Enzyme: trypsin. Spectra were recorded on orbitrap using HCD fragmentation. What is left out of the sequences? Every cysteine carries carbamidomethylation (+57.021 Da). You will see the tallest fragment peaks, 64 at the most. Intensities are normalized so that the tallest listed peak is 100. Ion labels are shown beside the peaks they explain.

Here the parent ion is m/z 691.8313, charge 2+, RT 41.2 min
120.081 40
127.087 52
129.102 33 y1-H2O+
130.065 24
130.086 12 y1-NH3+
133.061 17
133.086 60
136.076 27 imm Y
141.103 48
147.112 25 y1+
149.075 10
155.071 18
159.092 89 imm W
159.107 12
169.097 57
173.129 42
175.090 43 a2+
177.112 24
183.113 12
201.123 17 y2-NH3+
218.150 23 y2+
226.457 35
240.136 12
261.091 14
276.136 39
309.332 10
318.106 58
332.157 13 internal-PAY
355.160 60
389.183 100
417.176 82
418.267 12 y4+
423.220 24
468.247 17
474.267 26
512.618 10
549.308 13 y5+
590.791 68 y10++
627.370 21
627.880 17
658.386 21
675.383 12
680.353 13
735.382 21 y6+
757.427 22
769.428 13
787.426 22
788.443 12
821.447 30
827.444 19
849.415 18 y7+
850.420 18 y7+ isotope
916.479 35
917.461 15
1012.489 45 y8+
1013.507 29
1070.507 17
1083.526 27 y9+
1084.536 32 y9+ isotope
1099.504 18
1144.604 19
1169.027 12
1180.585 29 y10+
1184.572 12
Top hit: AMPAYNWMTVAK [99%]
Elemental formula: C63H95N15O16S2 | Mass error: -3.0 ppm | Bond coverage: 9 of 11